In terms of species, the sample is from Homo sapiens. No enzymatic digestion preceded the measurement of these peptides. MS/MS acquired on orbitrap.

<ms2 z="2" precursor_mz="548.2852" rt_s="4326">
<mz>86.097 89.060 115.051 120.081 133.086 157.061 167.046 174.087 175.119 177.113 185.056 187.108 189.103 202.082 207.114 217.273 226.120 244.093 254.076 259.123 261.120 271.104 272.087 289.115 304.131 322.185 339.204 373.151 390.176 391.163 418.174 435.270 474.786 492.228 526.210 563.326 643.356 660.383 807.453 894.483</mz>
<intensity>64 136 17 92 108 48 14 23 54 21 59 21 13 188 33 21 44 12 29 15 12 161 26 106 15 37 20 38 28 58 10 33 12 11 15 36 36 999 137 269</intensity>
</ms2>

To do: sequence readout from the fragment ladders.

Precursor m/z 548.2852 at 2+ works out to 1094.556 Da neutral mass.

Stepping through the y ions from the C-terminus, beginning from water plus a proton (19.018):
y1 175.119: +156.101 = R
y2 322.185: +147.066 = F
y3 435.270: +113.085 = L/I
y4 563.326: +128.056 = Q
y5 660.383: +97.057 = P
y6 807.453: +147.070 = F
y7 894.483: +87.030 = S
Taking the last y ion from MH+ leaves 201.08 = maybe N + S; order not shown

b-ion series, N-terminus onward, starting at 1.007 (a proton):
b2 202.082: +201.075 = maybe N + S; order not shown
b3 289.115: +87.033 = S

That gives [201.075 Da]SFPQLFR; these steps do not settle the rest. L = Leu or Ile.

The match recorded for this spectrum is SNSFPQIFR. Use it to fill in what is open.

SN accounts for the 201.075 gap (calc. 201.075).
Total: 1094.551 Da calculated, 1094.556 Da from the precursor.

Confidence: secure, 99%
Marked peaks:
m/z 660.383: y5
m/z 894.483: y7
m/z 202.082: b2
m/z 271.104: b3-H2O
m/z 807.453: y6
m/z 289.115: b3
m/z 120.081: immonium F
m/z 86.097: immonium L/I
m/z 185.056: b2-NH3
m/z 175.119: y1
m/z 226.120: PQ internal
m/z 322.185: y2
m/z 643.356: y5-NH3
m/z 563.326: y4
m/z 435.270: y3
m/z 272.087: b3-NH3
m/z 174.087: a2
m/z 339.204: PQI internal
m/z 261.120: a3
m/z 418.174: b4-H2O